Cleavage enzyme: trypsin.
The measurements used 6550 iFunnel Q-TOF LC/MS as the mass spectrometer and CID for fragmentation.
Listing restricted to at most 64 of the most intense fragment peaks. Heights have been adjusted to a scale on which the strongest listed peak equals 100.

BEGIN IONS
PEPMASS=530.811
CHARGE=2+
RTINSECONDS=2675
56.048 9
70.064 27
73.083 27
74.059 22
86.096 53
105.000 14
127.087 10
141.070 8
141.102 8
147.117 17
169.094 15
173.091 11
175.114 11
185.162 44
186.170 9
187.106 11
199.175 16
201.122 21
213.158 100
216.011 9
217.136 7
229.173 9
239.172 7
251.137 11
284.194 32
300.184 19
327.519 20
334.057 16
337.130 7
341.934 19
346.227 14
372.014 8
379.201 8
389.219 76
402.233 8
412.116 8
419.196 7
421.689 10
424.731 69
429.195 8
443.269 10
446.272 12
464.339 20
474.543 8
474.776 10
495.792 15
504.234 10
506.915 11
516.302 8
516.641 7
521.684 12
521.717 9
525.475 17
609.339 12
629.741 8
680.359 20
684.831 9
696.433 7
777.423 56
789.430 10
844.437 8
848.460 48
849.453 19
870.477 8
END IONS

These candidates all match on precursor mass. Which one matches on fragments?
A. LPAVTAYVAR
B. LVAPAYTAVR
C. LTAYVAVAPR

B fits best. b and y ions that find a matching peak: 1 for A, 9 for B and 0 for C.

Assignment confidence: firm
Peak labels:
b2: 213.158
y7(2+): 389.219
y8(2+): 424.731
y7: 777.423
imm L/I: 86.096
y8: 848.460
a2: 185.162
b3: 284.194
imm P: 70.064
imm T: 74.059
y6: 680.359
y4: 446.272
y5: 609.339
internal TA: 173.091